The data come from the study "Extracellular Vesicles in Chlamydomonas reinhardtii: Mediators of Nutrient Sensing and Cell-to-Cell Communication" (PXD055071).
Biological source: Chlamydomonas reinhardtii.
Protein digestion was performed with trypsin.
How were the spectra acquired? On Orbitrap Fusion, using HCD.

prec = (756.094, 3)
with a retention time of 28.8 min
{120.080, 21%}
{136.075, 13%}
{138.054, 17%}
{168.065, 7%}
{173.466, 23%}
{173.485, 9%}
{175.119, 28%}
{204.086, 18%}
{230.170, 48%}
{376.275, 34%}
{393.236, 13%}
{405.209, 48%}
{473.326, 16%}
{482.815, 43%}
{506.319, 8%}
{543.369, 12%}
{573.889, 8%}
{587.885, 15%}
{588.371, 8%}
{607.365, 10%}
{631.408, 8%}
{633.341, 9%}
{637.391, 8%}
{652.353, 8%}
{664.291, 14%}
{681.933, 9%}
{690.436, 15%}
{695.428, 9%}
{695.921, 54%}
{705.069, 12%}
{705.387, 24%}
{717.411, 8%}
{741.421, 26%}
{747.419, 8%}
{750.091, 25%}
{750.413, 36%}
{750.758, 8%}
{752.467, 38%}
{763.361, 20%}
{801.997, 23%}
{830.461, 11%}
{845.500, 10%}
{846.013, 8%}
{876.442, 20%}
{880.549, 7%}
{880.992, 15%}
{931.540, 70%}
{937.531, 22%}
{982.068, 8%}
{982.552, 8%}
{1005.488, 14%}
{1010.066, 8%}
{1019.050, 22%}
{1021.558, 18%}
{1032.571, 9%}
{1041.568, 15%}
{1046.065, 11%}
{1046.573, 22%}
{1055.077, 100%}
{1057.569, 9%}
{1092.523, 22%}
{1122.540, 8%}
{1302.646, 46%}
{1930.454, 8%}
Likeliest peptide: [+229.1629]-YLTK[+229.1629]PLSEIVSGDTER
Assignment confidence: almost certain, 99%
Elemental formula: C95[13C]8H170N22[15N]2O32; Monoisotopic mass: 2265.2622 Da; Bond coverage: 13 of 15; Protein match: Histone deacetylase interacting domain-containing protein (CHLRE_03g180800v5, A0A2K3DXQ9); Protein's organism: Chlamydomonas reinhardtii; Residues whose order the peaks leave open: P5-L6, G12-D13
Fragment matches:
mz,ion
175.12,y1
405.21,y3
664.29,y6
763.36,y7
876.44,y8
1005.49,y9
1092.52,y10
1302.65,y12
830.46,y13(2+)
880.99,y14(2+)
937.53,y15(2+)
393.24,b1
506.32,b2
607.37,b3
482.82,b4(2+)
587.89,b6(2+)
631.41,b7(2+)
695.92,b8(2+)
752.47,b9(2+)
802.00,b10(2+)
845.50,b11(2+)
931.54,b13(2+)
982.07,b14(2+)
1046.57,b15(2+)
750.09,precursor-H2O(3+)
750.41,precursor-NH3(3+)
136.08,Imm-Y
230.17,tag ion